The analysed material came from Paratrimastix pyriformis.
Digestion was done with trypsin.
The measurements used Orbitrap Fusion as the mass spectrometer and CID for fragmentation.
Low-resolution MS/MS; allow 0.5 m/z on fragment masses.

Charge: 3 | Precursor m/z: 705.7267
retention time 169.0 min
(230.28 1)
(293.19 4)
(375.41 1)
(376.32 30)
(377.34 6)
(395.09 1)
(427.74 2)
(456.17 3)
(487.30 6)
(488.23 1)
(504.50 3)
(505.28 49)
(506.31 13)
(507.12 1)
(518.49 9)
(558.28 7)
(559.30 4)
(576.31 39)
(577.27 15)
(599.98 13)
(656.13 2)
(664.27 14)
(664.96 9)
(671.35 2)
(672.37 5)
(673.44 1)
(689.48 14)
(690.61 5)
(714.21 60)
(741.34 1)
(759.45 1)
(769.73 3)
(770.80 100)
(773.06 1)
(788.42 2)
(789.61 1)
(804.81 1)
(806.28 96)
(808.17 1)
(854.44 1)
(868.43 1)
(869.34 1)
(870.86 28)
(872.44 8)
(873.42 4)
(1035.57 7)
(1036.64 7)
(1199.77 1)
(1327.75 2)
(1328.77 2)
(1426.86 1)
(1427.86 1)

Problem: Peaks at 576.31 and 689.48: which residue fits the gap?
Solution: The match is leucine or isoleucine (L/I): gap 113.17, residue mass 113.08.

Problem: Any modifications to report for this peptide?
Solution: Yes, it bears a TMT 6/10/11-plex tag on the N-terminus and a TMT 6/10/11-plex tag on K14.

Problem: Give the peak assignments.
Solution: y1 at 376.32 | y2 at 505.28 | y3 at 576.31 | y4 at 689.48 | b5 at 759.45 | b6 at 872.44 | b7 at 1035.57 | b7++ at 518.49 | b8++ at 599.98 | b9 at 1327.75 | b9++ at 664.27 | b10++ at 714.21 | b11++ at 770.80 | b12++ at 806.28 | b13++ at 870.86 | y2-H2O at 487.30 | y3-H2O at 558.28 | y4-H2O at 671.35 | y1 M+1 at 377.34 | y2-H2O M+1 at 488.23 | y2 M+1 at 506.31 | y3 M+1 at 577.27 | y4 M+1 at 690.61 | b6 M+1 at 873.42 | b9 M+1 at 1328.77

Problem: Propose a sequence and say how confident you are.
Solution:
1. [+229.1629]-DDVLSLYYEVLAEK[+229.1629], probability 99%

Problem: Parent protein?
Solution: 26S proteasome non-ATPase regulatory subunit 13 A (PAPYR_327, A0ABQ8UW10), residues 143 to 156.